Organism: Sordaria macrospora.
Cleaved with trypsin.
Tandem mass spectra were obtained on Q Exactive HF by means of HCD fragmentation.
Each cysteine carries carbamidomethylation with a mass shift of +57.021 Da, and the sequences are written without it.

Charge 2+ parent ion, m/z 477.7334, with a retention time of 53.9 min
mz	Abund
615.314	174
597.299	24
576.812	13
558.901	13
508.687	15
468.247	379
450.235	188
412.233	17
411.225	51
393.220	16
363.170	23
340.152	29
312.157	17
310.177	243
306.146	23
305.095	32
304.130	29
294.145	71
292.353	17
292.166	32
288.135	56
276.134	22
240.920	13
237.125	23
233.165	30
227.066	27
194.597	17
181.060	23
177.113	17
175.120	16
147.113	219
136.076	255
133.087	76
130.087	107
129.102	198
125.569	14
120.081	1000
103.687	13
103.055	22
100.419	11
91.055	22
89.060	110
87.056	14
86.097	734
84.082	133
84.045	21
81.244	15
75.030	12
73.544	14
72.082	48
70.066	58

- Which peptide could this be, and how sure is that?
  - (-17.03)-QDLFGTYK [confident, 99%]

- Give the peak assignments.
  147.11 → y1
310.18 → y2
411.23 → y3
468.25 → y4
615.31 → y5
227.07 → b2
340.15 → b3
129.10 → y1-H2O
130.09 → y1-NH3
292.17 → y2-H2O
450.24 → y4-H2O
597.30 → y5-H2O
84.05 → a1
312.16 → a3
288.14 → internal FGT-H2O
306.15 → internal FGT
84.08 → Imm-K-NH3
86.10 → Imm-L/I
120.08 → Imm-F
136.08 → Imm-Y

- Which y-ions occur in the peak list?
  y1, y2, y3, y4 and y5.

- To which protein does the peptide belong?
  Isocitrate lyase (SMACR_05989, A0A8S8ZY88), residues 269 to 276.

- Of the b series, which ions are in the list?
  b2 and b3.